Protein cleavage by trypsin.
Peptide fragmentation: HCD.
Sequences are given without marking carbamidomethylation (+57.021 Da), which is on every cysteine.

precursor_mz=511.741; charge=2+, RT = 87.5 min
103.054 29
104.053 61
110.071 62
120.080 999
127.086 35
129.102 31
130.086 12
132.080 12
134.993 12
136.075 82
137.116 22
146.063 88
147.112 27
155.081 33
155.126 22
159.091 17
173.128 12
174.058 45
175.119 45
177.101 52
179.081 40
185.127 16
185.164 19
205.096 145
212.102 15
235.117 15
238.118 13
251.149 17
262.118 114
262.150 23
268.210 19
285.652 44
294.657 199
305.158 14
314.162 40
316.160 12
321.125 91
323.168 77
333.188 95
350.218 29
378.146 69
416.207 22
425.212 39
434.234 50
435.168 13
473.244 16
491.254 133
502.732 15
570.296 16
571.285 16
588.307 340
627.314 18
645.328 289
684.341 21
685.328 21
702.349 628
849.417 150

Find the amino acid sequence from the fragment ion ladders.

For the precursor at m/z 511.741 in charge state 2+, the neutral mass is 1021.467 Da.

y series from the C-terminal end, starting value H2O + H+ (19.018):
y1 175.119: +156.101 = R
y2 262.150: +87.031 = S
y3 333.188: +71.038 = A
y4 434.234: +101.046 = T
y5 491.254: +57.020 = G
y6 588.307: +97.053 = P
y7 645.328: +57.021 = G
y8 702.349: +57.021 = G
y9 849.417: +147.068 = F
Step from the last y ion to MH+: 173.06 = M with the terminal +42.01

b-ion ladder, read starting at the N-terminus, from a single proton (1.007):
b1 174.058: +173.051 = M with the terminal +42.01
b2 321.125: +147.067 = F
b3 378.146: +57.021 = G
b4 435.168: +57.022 = G

The matched peptide is [Acetyl]-MFGGPGTASR, calculated mass 1021.465 Da.

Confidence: almost certain
Peak identities:
120.080 immonium F
702.349 y8+
588.307 y6+
645.328 y7+
294.657 y6++
849.417 y9+
205.096 int. FG
491.254 y5+
262.118 int. FGG
333.188 y3+
321.125 b2+
146.063 a1+
323.168 y7++
378.146 b3+
104.053 immonium M
177.101 int. FG-CO
434.234 y4+
174.058 b1+
175.119 y1+
285.652 y6-H2O++
314.162 y7-H2O++
425.212 y9++
127.086 int. GP-CO
155.081 int. GP
262.150 y2+
416.207 y9-H2O++
685.328 y8-NH3+
684.341 y8-H2O+
627.314 y7-H2O+
571.285 y6-NH3+
570.296 y6-H2O+
473.244 y5-H2O+
502.732 precursor-H2O++
212.102 int. GGP
435.168 b4+
316.160 y3-NH3+